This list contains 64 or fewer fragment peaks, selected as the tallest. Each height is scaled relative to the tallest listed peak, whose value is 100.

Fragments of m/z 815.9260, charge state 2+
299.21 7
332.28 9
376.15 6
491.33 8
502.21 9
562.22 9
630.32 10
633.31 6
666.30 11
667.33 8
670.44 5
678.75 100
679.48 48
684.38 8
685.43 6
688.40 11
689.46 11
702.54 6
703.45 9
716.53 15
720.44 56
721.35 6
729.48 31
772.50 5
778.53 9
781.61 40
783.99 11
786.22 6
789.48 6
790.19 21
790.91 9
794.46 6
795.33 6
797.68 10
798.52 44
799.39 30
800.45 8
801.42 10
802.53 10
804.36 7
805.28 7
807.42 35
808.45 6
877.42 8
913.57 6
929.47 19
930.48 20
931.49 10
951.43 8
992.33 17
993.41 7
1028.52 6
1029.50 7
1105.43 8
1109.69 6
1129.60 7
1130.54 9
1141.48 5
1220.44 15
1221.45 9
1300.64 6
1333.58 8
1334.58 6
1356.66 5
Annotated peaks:
y3	332.28
y6	688.40
y7	801.42
y8	929.47
y9	1028.52
y11^2	630.32
y12^2	678.75
y14^2	772.50
b13	1356.66
b7-H2O	684.38
b5 or y5	502.21
Peptide call: SSTPETVQIWAVGQK [0.99]
Modified residues: none | Calculated monoisotopic mass: 1629.8362 Da | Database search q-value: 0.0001 | Neutral mass: 1629.837 Da

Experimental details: Species: Magallana gigas. The sample: material: gill mitochondria; extract: phosphoprotein-enriched mitochondrial proteins. The sample was digested using trypsin. Expect fragment mass errors of up to 0.5 m/z.